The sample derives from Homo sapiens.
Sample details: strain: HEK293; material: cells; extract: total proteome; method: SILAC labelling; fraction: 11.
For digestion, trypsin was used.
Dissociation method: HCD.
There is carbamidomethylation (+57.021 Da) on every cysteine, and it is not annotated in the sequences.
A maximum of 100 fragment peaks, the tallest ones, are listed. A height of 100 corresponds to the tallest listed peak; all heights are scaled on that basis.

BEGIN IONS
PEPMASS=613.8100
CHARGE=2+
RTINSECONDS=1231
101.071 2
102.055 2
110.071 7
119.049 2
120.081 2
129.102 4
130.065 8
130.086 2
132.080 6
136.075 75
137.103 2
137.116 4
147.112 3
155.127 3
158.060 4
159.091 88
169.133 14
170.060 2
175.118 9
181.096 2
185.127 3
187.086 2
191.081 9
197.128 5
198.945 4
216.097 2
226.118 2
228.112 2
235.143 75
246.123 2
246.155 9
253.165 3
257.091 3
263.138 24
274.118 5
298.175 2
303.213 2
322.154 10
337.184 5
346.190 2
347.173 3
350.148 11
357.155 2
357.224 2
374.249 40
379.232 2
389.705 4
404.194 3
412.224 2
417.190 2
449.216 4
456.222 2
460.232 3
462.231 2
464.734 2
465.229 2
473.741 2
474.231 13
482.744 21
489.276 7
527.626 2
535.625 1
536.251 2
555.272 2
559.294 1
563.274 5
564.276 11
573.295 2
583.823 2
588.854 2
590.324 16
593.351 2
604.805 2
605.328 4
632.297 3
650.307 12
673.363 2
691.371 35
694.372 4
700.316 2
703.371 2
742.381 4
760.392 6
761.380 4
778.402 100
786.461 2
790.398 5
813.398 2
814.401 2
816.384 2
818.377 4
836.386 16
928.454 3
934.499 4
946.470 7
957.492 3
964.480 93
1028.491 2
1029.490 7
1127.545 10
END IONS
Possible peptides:
#1 VYWSTTDARK | 0.99
Modified residues: none
Calculated monoisotopic mass: 1225.6091 Da
Backbone bonds with an ion: 9 of 9
From protein: Histone-lysine N-methyltransferase 2A (KMT2A, Q03164)
Location: 2054-2063
Taxon: Homo sapiens
Measured neutral mass: 1225.605 Da
Order not shown by the fragments: none
Labelled peaks:
147.112,y1 +K
303.213,y2 +R
374.249,y3 +A
489.276,y4 +D
590.324,y5 +T
691.371,y6 +T
346.190,y6²⁺
778.402,y7 +S
389.705,y7²⁺
964.480,y8 +W
482.744,y8²⁺
1127.545,y9 +Y
564.276,y9²⁺
263.138,b2 +VY
449.216,b3 +W
536.251,b4 +S
129.102,y1-H2O
130.086,y1-NH3
357.224,y3-NH3
573.295,y5-NH3
673.363,y6-H2O
337.184,y6-H2O²⁺
760.392,y7-H2O
761.380,y7-NH3
946.470,y8-H2O
473.741,y8-H2O²⁺
474.231,y8-NH3²⁺
555.272,y9-H2O²⁺
235.143,a2
604.805,precursor-H2O²⁺
246.123,internal WS-CO
274.118,internal WS
322.154,internal YW-CO
350.148,internal YW
136.075,imm. Y
159.091,imm. W